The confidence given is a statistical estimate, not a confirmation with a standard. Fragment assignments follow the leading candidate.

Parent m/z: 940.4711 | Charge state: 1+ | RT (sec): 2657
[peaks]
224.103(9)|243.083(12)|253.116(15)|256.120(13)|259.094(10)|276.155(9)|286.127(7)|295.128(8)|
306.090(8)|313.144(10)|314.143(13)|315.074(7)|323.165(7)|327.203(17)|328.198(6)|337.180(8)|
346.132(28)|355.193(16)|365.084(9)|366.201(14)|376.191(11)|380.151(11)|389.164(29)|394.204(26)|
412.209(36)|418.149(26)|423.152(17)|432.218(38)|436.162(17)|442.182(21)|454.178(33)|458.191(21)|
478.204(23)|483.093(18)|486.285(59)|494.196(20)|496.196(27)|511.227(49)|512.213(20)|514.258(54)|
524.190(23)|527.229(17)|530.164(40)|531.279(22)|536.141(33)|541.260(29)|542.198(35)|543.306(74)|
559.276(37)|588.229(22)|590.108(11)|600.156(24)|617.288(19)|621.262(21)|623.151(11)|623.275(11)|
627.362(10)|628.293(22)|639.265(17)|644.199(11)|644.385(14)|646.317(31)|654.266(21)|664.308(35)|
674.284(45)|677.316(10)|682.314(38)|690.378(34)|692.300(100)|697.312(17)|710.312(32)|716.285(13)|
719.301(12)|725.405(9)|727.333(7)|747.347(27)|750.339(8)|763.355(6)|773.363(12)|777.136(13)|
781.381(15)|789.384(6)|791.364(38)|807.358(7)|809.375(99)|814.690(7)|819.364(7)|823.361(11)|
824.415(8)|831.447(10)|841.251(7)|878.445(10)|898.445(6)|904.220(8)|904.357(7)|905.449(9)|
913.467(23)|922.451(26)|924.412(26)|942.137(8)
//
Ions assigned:
| m/z | ion |
|---|---|
| 486.285 | y5 |
| 543.306 | y6 |
| 690.378 | y7 |
| 639.265 | b6 |
| 710.312 | b7 |
| 809.375 | b8 |
| 621.262 | b6-H2O |
| 692.300 | b7-H2O |
| 791.364 | b8-H2O |
| 682.314 | a7 |
| 781.381 | a8 |
| 922.451 | precursor-H2O |
| 313.144 | internal GPSA |
| 355.193 | internal PSAV |
Proposed sequence: YSFGPSAVL 99%
Elemental formula: C45H65N9O13 | Calculated mass: 939.4702 Da | Bonds covered: 6 of 8 | From protein: SURP and G-patch domain-containing protein 2 (SUGP2, Q8IX01) | Position in protein: 162-170 | Residues whose order the peaks leave open: Y1-S2, P5-S6

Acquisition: The biological material was derived from Homo sapiens. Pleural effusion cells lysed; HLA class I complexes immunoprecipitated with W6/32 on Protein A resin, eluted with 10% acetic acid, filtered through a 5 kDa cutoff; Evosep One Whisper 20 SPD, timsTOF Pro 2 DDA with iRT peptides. The sample: material: pleural effusion cells; clinical group: epithelioid malignant pleural mesothelioma; extract: HLA class I peptides (W6/32 immunoprecipitation). A protease was not used on the sample before the peptides were measured. Note that the instrument was Bruker Daltonics timsTOF series.